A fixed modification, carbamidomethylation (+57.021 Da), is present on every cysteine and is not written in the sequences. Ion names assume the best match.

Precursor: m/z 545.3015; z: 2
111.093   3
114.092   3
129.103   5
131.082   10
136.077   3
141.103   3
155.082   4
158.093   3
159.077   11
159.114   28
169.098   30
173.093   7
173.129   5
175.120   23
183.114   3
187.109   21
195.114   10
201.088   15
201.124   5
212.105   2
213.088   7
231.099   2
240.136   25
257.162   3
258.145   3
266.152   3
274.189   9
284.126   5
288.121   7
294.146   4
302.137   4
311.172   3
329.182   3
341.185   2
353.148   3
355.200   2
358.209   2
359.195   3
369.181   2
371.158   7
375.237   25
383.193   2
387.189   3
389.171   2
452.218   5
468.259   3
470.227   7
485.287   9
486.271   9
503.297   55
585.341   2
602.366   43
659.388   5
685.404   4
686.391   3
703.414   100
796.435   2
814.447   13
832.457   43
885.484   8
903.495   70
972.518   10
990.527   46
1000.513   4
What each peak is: 175.120 (y1), 274.189 (y2), 375.237 (y3), 503.297 (y4), 602.366 (y5), 703.414 (y6), 832.457 (y7), 903.495 (y8), 990.527 (y9), 187.109 (b2), 258.145 (b3), 387.189 (b4), 158.093 (y1-NH3), 257.162 (y2-NH3), 358.209 (y3-NH3), 485.287 (y4-H2O), 486.271 (y4-NH3), 585.341 (y5-NH3), 685.404 (y6-H2O), 686.391 (y6-NH3), 814.447 (y7-H2O), 885.484 (y8-H2O), 972.518 (y9-H2O), 169.098 (b2-H2O), 240.136 (b3-H2O), 369.181 (b4-H2O), 470.227 (b5-H2O), 159.114 (a2), 359.195 (a4), 131.082 (int SA-CO), 159.077 (int SA), 173.093 (int AE-CO), 173.129 (int TV-CO), 183.114 (int TV-H2O), 201.088 (int AE), 201.124 (int TV), 213.088 (int ET-H2O), 231.099 (int ET), 284.126 (int AET-H2O), 288.121 (int SAE), 302.137 (int AET), 311.172 (int TVQ-H2O), 329.182 (int TVQ), 389.171 (int SAET)
Best hit: VSAETVQTVR (0.99)
Mods: none
Chemical formula: C45H80N14O17
Error: +5.4 ppm
Share of listed intensity explained: 90%
From protein: Spartin (SPART, Q8N0X7)
Position in protein: 567-576
Protein's organism: Homo sapiens
Measured neutral mass: 1088.588 Da
Order not shown by the fragments: none

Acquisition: The sample derives from Homo sapiens. Fragmentation: HCD.